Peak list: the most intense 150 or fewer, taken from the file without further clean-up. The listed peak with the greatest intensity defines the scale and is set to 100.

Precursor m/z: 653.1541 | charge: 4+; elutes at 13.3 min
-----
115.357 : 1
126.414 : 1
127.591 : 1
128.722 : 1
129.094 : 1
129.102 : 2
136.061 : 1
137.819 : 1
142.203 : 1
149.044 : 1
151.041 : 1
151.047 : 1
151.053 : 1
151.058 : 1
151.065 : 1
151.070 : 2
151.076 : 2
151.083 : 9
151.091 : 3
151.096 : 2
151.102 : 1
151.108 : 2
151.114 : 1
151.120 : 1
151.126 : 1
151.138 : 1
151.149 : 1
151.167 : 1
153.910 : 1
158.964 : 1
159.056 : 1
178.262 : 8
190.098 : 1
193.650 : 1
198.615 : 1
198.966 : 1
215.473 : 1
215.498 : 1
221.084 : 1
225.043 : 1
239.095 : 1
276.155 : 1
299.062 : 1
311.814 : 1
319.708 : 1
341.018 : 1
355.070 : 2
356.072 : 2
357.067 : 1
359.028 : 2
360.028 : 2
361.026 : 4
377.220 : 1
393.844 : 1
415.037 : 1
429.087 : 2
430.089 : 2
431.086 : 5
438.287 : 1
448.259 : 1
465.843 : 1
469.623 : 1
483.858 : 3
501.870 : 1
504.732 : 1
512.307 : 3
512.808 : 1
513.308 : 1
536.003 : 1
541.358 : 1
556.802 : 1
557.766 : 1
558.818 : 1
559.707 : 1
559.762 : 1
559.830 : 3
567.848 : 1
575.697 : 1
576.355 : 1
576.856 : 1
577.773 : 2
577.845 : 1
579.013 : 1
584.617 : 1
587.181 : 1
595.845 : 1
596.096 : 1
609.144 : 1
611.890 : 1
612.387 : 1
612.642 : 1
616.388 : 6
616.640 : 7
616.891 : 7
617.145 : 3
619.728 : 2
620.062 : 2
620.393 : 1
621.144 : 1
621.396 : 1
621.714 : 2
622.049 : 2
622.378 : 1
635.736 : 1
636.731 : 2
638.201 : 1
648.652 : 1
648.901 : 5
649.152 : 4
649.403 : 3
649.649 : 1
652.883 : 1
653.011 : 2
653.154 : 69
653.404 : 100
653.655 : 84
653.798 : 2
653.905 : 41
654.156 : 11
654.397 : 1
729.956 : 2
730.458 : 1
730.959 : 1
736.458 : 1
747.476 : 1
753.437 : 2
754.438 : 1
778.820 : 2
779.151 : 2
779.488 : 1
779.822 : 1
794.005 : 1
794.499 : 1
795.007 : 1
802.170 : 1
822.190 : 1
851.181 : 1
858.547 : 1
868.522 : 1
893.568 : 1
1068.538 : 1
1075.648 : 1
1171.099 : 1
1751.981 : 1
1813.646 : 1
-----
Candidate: RAKGKPDAAKKGVVKAEKSKKKKE
Estimated confidence: very high
Monoisotopic mass: 2608.5864 Da
Mass error: +0.3 ppm
Explained intensity: 71%
Backbone bonds with an ion: 13 of 23
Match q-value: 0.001
Protein: High mobility group protein B1 (HMGB1, P09429)
Location: 163-186
Residues the ladder does not order: R1-K5, G12-V14, S19-K22, K23-E24
Peak assignments: 276.155 y2, 319.708 b6 2+, 377.220 b7 2+, 438.287 y7 2+, 448.259 b9 2+, 469.623 b14 3+, 512.307 b10 2+, 512.808 b10 2+ M+1, 513.308 b10 2+ M+2, 536.003 b16 3+, 541.358 b5, 576.355 b11 2+, 576.856 b11 2+ M+1, 579.013 b17 3+, 619.728 y17 3+, 620.062 y17 3+ M+1, 620.393 y17 3+ M+2, 621.714 b18 3+, 622.049 b18 3+ M+1, 648.652 precursor-H2O 4+, 648.901 precursor-NH3 4+, 649.152 precursor-NH3 4+ M+1, 649.403 precursor-NH3 4+ M+2, 649.649 precursor-NH3 4+ M+3, 653.154 precursor 4+, 653.404 precursor 4+ M+1, 653.655 precursor 4+ M+2, 653.905 precursor 4+ M+3, 729.956 y13 2+, 730.458 y13 2+ M+1, 730.959 y13 2+ M+2, 747.476 y6, 753.437 b7, 754.438 b7 M+1, 778.820 b22 3+, 779.151 b22 3+ M+1, 779.488 b22 3+ M+2, 779.822 b22 3+ M+3, 794.005 y14 2+, 858.547 y7-NH3, 893.568 y16 2+, 1075.648 y9

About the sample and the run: Organism of origin: Homo sapiens. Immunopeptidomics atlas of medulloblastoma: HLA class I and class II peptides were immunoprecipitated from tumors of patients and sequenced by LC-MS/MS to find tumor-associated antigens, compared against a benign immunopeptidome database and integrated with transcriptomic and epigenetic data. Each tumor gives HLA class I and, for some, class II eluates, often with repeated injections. Conditions of this sample: material: brain tumor tissue; clinical group: medulloblastoma; extract: HLA class II immunoprecipitation (Tü39 and L243). Proteolytic digestion was not part of the sample preparation. Tandem mass spectra were obtained on Orbitrap Fusion Lumos by means of HCD fragmentation.